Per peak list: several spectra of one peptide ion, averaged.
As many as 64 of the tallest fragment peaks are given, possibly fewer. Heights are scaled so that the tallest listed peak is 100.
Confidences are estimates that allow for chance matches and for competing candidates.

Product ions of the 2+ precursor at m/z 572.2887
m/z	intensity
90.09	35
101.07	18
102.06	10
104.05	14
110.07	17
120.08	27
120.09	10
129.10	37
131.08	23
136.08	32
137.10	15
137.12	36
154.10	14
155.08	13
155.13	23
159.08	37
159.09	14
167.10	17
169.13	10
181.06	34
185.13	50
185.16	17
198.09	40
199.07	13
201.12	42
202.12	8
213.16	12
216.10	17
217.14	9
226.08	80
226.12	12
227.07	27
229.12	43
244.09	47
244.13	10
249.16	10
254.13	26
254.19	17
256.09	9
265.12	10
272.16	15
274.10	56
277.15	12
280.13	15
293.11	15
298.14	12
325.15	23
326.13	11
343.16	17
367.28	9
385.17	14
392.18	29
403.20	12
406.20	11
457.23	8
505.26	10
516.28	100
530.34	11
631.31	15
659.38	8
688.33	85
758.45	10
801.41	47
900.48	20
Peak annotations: 101.07 is a1, 104.05 is Imm-M, 185.13 is y1, 185.16 is internal VL-28, 201.12 is internal DL-28, 213.16 is internal VL, 216.10 is a2, 226.08 is b2-18, 227.07 is b2-17, 229.12 is internal DL, 244.09 is b2, 272.16 is y2, 325.15 is b3-18, 326.13 is b3-17, 343.16 is b3, 403.20 is y3, 516.28 is y4, 631.31 is y5, 688.33 is y6, 801.41 is y7, 900.48 is y8
Peptide: QDVLGDLMSR(+10.01)
Match probability: 99%
Modifications: a heavy SILAC label on R10
Elemental formula: C40[13C]6H80N10[15N]4O17S
Protein match: Trigger factor (tig, P0A850)
Species: Escherichia coli

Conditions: In terms of species, the sample is from Escherichia coli. Peptide fragmentation: HCD.